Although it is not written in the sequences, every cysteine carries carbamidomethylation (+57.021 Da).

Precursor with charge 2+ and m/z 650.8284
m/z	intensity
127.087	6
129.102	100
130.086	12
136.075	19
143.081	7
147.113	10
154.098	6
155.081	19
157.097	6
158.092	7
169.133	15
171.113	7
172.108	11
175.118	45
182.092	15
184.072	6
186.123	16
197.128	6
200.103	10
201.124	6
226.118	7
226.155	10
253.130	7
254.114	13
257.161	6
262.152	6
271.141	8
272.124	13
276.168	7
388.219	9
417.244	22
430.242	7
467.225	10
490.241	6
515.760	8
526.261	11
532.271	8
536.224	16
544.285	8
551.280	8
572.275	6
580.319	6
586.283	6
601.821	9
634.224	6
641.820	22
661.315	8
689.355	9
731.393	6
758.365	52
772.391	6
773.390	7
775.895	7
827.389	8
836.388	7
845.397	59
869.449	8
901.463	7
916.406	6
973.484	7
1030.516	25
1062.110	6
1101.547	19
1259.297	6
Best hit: QAAGKSPEDLER
Confidence: 0.99
Could also be: n/a
Modifications: none
Chemical formula: C53H89N17O21
Monoisotopic mass: 1299.6419 Da
Precursor mass error: +0.3 ppm
Share of listed intensity explained: 49%
Species: Homo sapiens
Measured neutral mass: 1299.642 Da
Fragment assignments: int. AA = 143.081, y1-NH3 = 158.092, a2 = 172.108, y1 = 175.118, b2-H2O = 182.092, int. GK = 186.123, b2 = 200.103, b3-H2O = 253.130, b3-NH3 = 254.114, int. AGK = 257.161, b3 = 271.141, y3 = 417.244, b10-H2O 2+ = 490.241, y9 2+ = 515.760, b6-NH3 = 526.261, y4 = 532.271, y10 2+ = 551.280, precursor-H2O 2+ = 641.820, y5 = 661.315, y6 = 758.365, y7-H2O = 827.389, y7 = 845.397, y8 = 973.484, y9 = 1030.516, y10 = 1101.547

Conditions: Organism of origin: Homo sapiens. Sample details: clinical group: histologically normal; time: fetal; material: testis; extract: basic reversed-phase peptide fractionation; method: basic reversed-phase fractionation, LTQ Orbitrap Elite; fraction: 04. Which fragmentation method? HCD.